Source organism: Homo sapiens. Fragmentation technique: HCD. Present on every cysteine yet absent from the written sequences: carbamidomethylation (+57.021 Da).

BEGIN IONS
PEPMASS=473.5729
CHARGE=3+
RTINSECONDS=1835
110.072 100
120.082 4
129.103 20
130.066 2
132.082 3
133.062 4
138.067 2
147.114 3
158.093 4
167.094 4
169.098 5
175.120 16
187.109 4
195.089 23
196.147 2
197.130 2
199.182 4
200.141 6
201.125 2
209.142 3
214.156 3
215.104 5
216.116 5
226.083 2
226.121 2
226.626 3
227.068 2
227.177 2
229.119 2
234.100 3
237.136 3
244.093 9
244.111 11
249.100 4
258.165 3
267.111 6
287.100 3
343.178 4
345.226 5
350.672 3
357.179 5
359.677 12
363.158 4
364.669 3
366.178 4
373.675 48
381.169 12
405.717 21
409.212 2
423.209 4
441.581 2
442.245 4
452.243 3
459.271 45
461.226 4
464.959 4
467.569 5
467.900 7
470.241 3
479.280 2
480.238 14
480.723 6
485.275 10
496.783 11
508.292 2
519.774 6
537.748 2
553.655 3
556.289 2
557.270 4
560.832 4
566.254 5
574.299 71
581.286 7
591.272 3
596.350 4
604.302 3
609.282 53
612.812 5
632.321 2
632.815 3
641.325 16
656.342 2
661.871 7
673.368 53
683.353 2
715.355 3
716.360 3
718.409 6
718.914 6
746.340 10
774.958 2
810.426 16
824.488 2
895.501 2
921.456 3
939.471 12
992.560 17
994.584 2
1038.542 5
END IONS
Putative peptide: HGWVEHVDNGIR (prob. 0.99)
Modified residues: none | Elemental formula: C62H91N21O18 | Monoisotopic mass: 1417.6851 Da | Precursor error: +8.3 ppm | Bonds covered: 11 of 11 | Taxon: Homo sapiens | Observed mass: 1417.697 Da
What each peak is: 110.072 is imm(H), 158.093 is y1-NH3, 167.094 is a2, 175.120 is y1, 187.109 is internal VD-CO, 195.089 is b2, 201.125 is internal VE-CO, 209.142 is internal HV-CO, 215.104 is internal VD, 216.116 is internal GW-CO, 229.119 is internal VE, 237.136 is internal HV, 244.111 is internal GW, 249.100 is internal EH-H2O, 267.111 is internal EH, 287.100 is internal DNG, 343.178 is internal GWV, 345.226 is y3, 363.158 is b3-H2O, 364.669 is b6-H2O^2+, 366.178 is internal VEH, 373.675 is b6^2+, 381.169 is b3, 405.717 is y7^2+, 423.209 is b7^2+, 442.245 is y4-NH3, 452.243 is a4, 459.271 is y4, 467.569 is p-H2O^3+, 467.900 is p-NH3^3+, 470.241 is y8^2+, 480.238 is b4, 480.723 is b8^2+, 519.774 is y9^2+, 537.748 is b9^2+, 556.289 is y5-H2O, 557.270 is y5-NH3, 566.254 is b10^2+, 574.299 is y5, 581.286 is a5, 591.272 is b5-H2O, 604.302 is y10-NH3^2+, 609.282 is b5, 612.812 is y10^2+, 632.321 is y11-H2O^2+, 632.815 is y11-NH3^2+, 641.325 is y11^2+, 656.342 is y6-NH3, 673.368 is y6, 746.340 is b6, 810.426 is y7, 921.456 is y8-H2O, 939.471 is y8, 1038.542 is y9